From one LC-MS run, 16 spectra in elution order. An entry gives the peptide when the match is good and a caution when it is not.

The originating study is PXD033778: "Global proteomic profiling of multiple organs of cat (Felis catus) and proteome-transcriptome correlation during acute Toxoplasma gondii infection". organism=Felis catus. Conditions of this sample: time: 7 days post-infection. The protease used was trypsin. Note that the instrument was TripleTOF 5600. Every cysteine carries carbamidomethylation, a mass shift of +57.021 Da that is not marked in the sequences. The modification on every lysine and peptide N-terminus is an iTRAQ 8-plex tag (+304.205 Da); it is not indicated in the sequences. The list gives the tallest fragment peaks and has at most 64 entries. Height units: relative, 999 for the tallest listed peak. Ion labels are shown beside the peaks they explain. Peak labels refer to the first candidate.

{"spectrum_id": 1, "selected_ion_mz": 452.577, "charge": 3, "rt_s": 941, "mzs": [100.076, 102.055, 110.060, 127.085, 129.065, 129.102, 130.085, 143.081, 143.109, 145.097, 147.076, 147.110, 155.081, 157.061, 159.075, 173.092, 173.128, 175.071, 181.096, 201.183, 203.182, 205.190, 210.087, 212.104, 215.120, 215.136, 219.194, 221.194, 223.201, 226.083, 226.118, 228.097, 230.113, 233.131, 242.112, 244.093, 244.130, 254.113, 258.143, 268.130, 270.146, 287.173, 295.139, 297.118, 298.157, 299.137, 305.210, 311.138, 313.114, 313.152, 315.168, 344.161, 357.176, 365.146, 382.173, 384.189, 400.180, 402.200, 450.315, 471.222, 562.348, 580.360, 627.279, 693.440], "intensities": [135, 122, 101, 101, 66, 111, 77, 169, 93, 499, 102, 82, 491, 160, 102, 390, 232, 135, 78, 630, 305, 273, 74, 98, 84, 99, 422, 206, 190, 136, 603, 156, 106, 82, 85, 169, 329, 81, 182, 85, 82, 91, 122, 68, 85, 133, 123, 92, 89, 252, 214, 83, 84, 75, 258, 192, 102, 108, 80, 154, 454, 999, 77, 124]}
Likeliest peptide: not identified

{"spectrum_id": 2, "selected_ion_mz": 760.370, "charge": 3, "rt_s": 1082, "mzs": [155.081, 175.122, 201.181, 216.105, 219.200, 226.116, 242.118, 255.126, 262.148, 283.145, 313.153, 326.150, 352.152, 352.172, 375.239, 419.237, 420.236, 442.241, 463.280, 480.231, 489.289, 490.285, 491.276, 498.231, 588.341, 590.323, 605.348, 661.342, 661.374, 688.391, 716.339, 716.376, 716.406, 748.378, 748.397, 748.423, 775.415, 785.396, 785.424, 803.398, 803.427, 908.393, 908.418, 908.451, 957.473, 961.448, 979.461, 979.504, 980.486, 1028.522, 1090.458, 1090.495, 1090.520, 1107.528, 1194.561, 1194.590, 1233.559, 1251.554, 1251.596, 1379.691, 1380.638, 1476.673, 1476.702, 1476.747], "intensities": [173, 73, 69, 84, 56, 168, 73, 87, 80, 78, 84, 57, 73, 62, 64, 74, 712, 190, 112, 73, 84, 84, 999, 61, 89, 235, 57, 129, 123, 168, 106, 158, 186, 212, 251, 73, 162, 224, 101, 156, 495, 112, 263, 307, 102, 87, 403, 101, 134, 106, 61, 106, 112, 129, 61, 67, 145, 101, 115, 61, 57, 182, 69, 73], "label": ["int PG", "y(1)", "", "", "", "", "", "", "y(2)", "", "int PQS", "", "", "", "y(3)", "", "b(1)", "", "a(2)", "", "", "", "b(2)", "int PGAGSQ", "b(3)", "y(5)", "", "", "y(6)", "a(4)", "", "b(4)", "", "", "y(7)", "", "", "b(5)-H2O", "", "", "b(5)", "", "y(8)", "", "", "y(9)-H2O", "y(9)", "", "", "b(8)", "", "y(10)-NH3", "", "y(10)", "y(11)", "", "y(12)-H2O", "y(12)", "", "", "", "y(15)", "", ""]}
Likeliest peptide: DAPQSPGAGSQACSATNLSR - 0.99
Mods: only the fixed ones
Share of listed intensity explained: 60%
Protein: protein kinase C (PKN1, A0ABI8ARP6)
Residues whose order the peaks leave open: P6-A8, T16-N17

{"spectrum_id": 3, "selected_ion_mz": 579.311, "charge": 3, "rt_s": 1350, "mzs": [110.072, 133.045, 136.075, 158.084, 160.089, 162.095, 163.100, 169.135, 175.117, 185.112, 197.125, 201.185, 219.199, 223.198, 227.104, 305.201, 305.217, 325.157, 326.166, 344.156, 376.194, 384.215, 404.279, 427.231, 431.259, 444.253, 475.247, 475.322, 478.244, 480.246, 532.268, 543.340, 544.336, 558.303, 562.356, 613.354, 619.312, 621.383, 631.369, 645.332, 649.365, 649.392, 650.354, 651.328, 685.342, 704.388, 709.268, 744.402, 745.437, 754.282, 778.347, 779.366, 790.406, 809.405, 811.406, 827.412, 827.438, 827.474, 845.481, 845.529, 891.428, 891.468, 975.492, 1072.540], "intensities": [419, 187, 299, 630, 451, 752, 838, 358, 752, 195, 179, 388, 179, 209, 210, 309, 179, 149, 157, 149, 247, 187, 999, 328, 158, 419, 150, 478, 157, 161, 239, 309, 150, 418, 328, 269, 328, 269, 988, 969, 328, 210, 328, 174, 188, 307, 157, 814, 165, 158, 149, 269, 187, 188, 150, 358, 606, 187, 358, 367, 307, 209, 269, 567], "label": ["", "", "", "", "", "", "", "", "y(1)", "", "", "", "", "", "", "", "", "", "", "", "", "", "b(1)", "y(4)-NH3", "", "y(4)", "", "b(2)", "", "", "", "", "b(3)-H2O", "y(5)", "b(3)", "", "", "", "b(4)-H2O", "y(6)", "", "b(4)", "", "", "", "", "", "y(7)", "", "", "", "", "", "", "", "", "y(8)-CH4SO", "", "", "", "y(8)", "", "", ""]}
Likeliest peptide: VASSPVM[Oxidation]VSNPATR - 0.99
Mods: oxidation on M7
Share of listed intensity explained: 36%
Protein: Fibronectin type-III domain-containing protein (HCFC1, A0ABI7VWJ8)
Residues whose order the peaks leave open: P5-V6, P11-T13

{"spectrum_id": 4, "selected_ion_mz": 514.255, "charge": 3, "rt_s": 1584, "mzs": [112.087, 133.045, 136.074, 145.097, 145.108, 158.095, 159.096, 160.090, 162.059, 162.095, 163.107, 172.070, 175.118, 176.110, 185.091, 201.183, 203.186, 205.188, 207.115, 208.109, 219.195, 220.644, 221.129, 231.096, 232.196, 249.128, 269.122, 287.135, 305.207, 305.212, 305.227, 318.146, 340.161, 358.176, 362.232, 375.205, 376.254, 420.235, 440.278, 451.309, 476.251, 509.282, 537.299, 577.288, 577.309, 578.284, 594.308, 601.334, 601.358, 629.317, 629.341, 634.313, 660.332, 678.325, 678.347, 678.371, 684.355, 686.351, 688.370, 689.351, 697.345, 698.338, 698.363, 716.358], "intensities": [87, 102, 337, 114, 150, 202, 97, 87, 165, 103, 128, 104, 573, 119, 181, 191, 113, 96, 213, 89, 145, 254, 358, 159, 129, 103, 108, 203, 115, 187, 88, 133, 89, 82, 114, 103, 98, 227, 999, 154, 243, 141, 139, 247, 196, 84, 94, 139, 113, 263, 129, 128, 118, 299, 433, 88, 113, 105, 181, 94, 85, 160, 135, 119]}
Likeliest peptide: no reliable match

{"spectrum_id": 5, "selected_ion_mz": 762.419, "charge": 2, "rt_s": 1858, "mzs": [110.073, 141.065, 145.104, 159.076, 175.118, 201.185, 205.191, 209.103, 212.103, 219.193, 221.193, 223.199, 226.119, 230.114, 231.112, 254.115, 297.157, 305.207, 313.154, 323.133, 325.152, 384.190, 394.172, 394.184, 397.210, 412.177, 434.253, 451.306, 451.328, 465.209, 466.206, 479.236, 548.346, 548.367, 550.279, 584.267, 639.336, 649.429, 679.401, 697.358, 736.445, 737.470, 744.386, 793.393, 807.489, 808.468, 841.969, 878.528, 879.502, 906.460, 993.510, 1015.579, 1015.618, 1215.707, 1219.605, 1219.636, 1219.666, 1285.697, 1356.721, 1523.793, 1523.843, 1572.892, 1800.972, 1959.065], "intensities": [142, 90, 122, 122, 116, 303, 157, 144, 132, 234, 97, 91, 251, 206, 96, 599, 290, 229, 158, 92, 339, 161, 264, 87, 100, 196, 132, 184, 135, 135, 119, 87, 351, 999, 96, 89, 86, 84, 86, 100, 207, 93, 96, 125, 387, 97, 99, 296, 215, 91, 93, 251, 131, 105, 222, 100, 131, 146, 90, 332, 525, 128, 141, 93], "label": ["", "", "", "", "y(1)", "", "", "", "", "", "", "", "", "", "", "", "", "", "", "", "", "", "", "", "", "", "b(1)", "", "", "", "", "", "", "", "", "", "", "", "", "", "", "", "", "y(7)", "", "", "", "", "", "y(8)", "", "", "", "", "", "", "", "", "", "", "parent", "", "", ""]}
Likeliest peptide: EAIIPGSVYDR - 0.50

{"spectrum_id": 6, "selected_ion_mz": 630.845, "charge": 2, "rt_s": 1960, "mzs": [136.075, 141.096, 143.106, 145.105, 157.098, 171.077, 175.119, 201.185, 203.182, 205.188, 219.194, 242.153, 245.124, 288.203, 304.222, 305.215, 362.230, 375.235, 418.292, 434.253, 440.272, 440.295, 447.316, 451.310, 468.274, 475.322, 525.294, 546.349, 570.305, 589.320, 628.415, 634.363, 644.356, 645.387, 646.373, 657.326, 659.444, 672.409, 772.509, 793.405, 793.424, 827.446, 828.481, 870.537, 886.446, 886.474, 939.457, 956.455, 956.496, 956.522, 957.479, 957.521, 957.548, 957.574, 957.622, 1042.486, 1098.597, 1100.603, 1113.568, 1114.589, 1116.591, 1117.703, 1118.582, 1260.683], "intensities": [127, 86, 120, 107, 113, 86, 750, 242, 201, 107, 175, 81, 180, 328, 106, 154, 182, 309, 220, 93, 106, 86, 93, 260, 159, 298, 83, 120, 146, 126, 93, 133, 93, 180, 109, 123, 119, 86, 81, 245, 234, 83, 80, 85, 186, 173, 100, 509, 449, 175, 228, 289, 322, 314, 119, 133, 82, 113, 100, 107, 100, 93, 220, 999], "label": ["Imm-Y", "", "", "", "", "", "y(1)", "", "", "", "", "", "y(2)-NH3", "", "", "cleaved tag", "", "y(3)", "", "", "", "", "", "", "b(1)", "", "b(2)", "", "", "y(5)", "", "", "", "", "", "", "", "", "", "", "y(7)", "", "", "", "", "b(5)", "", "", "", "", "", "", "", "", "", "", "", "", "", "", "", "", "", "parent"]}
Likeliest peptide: YGFVDLSR - 0.98
Mods: only the fixed ones
Share of listed intensity explained: 28%
Protein: dipeptidyl-peptidase IV (DPP9, A0ABI8AR49)
Residues whose order the peaks leave open: V4-D5, L6-S7

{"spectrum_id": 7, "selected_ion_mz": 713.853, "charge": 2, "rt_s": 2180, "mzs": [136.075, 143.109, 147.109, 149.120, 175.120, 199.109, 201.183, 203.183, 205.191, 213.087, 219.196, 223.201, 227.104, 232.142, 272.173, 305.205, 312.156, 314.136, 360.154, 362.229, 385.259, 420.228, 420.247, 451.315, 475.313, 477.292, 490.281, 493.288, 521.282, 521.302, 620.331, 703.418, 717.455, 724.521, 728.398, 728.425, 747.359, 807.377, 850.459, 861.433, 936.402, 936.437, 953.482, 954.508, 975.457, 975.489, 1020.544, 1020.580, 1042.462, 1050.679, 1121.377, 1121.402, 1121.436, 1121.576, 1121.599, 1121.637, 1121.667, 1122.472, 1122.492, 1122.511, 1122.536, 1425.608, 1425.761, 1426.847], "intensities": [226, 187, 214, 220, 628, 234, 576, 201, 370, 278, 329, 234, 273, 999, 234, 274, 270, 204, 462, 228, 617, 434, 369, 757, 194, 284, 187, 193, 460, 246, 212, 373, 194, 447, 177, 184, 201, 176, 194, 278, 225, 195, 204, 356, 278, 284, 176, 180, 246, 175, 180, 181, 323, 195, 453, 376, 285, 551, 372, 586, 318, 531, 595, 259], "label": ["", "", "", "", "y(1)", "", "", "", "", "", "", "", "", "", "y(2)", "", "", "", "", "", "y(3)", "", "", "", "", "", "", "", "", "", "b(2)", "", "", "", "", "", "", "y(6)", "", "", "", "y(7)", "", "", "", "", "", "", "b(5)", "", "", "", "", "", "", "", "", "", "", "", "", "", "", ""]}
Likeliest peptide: WEFCDIPR - 0.90
Mods: only the fixed ones
Share of listed intensity explained: 11%
Protein: Plasminogen (PLG, A0ABI7ZLQ3)
Residues whose order the peaks leave open: F3-D5

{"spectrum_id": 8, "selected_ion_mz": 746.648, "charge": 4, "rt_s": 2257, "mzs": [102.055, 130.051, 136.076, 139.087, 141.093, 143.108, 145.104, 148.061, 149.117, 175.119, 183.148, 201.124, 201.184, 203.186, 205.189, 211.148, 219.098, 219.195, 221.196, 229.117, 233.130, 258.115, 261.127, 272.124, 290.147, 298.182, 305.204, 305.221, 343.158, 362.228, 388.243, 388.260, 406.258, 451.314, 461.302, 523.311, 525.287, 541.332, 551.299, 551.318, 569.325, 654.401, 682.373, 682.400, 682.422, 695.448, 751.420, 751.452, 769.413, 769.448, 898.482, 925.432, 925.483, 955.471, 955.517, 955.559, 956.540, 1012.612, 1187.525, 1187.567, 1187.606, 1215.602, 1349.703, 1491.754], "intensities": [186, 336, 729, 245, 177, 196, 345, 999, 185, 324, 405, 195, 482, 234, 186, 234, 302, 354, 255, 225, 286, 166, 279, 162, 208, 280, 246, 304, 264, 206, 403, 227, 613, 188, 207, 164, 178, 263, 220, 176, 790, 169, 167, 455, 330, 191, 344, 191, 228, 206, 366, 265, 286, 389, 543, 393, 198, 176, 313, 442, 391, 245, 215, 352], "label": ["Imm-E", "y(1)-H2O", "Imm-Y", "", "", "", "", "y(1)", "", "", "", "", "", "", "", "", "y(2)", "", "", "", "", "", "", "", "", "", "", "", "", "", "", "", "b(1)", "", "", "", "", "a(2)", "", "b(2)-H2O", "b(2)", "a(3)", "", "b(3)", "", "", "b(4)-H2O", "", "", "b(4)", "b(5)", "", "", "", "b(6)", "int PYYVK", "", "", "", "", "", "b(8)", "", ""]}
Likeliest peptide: TYLSEGPYYVKPISTTAVEGAE - 0.90
Mods: only the fixed ones
Share of listed intensity explained: 37%
Protein: 26S proteasome non-ATPase regulatory subunit 5 (PSMD5, A0ABI7X074)
Residues whose order the peaks leave open: P7-Y8, Y9-G20

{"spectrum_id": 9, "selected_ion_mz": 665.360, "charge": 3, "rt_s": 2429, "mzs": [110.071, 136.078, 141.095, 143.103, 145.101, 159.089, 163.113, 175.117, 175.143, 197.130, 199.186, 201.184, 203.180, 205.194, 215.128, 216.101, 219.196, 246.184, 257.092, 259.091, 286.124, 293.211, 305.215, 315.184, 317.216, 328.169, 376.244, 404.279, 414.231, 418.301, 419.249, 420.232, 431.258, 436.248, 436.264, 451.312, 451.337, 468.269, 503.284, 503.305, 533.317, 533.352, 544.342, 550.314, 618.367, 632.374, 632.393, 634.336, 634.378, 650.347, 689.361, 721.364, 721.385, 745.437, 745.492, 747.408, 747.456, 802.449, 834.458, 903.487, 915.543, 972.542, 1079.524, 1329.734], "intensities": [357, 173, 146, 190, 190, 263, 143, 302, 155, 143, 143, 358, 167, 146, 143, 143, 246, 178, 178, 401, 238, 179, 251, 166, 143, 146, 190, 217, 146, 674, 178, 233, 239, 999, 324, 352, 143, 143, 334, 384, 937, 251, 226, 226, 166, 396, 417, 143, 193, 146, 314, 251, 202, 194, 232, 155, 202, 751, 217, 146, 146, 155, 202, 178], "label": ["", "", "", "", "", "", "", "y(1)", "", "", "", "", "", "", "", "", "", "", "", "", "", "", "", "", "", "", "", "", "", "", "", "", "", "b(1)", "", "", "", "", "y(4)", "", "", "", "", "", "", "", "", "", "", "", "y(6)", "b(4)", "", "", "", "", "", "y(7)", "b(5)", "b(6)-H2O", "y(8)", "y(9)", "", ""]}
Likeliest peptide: MPMGLSTGIIADSQIR - 0.90
Mods: only the fixed ones
Share of listed intensity explained: 22%
Protein: F5/8 type C domain-containing protein (F5, A0ABI7W9T0)
Residues whose order the peaks leave open: P2-G4, S6-T7, A11-D12, S13-I15

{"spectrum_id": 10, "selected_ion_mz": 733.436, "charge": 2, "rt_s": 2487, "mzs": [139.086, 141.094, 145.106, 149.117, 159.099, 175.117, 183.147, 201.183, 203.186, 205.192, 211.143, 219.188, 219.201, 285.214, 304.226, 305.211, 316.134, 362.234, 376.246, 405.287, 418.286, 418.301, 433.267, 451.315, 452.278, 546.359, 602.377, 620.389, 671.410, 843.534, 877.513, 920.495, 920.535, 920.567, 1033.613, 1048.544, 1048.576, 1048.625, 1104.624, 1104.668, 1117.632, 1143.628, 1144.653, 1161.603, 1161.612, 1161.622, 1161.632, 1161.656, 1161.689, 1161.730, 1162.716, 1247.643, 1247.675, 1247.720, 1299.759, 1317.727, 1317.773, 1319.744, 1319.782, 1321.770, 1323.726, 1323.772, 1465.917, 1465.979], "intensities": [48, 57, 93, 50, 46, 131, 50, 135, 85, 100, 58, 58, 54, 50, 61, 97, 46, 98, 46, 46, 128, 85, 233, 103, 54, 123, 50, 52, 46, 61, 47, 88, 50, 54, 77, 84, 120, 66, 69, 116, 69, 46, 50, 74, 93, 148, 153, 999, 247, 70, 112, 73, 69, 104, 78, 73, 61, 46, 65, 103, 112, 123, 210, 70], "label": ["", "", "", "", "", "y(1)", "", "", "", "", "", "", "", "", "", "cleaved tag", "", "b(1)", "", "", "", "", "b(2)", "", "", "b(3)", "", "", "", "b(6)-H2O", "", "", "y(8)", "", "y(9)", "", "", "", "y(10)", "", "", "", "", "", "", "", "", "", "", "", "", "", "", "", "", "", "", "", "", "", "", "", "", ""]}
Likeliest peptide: GAILTTMLVSR - 0.90
Mods: only the fixed ones
Share of listed intensity explained: 15%
Protein: calcium/calmodulin-dependent protein kinase (CAMK2G, A0ABI7ZY29)
Residues whose order the peaks leave open: L4-S10

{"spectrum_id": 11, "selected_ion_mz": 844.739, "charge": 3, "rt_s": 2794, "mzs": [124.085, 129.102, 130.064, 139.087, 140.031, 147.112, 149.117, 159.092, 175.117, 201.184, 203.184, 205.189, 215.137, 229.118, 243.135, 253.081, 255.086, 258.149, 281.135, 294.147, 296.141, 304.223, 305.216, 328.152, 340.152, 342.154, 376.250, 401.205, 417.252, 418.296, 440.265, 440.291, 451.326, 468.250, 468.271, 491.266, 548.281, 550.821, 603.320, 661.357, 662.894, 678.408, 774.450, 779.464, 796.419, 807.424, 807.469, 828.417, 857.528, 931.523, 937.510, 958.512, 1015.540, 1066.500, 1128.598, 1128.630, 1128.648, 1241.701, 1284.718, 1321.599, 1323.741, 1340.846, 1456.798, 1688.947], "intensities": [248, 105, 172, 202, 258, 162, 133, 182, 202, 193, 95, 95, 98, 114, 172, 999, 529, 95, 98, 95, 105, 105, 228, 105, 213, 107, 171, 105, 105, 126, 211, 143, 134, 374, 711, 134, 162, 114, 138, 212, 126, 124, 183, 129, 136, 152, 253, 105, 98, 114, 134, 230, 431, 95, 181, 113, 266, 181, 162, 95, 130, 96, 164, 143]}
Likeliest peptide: unassigned

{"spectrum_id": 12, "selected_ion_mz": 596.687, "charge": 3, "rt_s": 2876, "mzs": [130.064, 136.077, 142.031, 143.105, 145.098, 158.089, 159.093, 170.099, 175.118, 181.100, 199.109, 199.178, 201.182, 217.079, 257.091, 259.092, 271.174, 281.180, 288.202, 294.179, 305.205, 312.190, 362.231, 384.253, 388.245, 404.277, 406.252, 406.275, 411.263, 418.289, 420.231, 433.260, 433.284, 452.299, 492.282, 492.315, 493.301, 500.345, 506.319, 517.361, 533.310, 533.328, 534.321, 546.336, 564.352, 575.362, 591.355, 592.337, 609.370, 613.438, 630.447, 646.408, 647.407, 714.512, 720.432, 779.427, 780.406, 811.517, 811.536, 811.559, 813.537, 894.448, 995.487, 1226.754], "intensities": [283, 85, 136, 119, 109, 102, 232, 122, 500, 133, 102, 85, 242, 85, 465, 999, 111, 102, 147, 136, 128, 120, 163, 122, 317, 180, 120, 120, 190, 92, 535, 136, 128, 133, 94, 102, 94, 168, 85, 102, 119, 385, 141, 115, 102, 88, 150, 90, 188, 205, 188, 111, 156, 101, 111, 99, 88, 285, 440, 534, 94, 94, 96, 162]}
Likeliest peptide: unidentified

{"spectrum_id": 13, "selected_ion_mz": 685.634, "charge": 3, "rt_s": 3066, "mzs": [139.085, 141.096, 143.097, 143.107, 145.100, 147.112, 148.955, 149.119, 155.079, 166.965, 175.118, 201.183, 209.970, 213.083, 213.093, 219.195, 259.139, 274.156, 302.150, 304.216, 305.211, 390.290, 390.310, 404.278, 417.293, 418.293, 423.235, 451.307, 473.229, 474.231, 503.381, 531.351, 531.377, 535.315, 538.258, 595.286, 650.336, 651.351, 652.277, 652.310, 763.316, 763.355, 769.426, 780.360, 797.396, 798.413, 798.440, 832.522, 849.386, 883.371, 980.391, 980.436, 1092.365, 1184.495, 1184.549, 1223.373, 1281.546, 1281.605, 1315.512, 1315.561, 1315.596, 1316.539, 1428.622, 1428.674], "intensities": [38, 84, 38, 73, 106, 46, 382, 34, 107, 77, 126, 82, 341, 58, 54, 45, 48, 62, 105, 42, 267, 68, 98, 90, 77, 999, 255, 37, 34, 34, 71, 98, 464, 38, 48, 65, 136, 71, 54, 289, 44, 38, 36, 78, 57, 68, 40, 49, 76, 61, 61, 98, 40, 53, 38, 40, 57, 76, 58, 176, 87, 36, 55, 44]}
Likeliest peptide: unknown

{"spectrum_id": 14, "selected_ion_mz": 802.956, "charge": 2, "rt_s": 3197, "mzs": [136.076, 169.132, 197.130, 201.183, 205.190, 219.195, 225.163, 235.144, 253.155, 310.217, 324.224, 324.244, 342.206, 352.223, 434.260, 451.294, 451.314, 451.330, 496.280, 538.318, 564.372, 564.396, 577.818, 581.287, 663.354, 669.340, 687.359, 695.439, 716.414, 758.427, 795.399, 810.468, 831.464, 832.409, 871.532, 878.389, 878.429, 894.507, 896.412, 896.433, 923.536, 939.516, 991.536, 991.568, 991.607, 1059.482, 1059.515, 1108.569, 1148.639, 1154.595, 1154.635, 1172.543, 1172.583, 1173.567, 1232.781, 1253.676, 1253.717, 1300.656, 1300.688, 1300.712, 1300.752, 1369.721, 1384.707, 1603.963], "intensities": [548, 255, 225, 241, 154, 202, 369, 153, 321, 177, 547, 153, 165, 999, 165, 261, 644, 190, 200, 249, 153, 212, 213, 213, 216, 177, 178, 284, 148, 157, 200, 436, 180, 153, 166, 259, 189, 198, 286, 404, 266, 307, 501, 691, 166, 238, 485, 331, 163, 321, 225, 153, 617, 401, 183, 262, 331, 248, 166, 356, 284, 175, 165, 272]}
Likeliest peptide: no reliable match

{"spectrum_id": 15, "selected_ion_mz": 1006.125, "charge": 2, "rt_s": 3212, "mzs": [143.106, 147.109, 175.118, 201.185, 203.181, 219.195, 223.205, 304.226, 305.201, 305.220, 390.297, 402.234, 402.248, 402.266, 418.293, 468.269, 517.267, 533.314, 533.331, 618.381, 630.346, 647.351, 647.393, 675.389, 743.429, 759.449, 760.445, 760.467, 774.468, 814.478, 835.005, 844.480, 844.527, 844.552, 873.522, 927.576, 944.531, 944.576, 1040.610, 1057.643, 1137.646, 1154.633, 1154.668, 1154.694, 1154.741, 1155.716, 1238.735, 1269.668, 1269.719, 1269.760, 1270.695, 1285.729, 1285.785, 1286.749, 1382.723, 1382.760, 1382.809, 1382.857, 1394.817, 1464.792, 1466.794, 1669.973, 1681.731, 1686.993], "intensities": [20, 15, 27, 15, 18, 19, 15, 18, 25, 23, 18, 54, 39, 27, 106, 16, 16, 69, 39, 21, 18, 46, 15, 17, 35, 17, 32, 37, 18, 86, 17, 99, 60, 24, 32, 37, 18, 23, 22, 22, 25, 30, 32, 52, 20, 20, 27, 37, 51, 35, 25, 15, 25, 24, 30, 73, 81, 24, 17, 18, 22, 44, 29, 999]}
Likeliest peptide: no confident match

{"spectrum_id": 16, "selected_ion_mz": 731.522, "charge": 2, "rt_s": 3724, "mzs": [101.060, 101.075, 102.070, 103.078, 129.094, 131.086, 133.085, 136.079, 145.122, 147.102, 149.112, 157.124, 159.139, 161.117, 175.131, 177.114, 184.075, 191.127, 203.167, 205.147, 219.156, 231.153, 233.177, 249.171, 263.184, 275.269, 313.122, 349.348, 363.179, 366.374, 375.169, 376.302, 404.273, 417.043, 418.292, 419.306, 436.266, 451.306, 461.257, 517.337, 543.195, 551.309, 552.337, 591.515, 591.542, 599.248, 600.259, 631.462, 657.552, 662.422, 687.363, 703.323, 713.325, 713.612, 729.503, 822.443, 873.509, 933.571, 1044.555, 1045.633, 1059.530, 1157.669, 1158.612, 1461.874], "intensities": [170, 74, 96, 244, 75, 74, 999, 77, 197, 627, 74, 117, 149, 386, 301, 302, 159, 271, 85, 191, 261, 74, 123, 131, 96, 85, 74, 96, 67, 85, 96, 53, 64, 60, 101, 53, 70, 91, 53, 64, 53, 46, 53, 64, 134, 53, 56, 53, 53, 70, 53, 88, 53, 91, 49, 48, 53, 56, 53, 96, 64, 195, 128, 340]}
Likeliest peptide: unassigned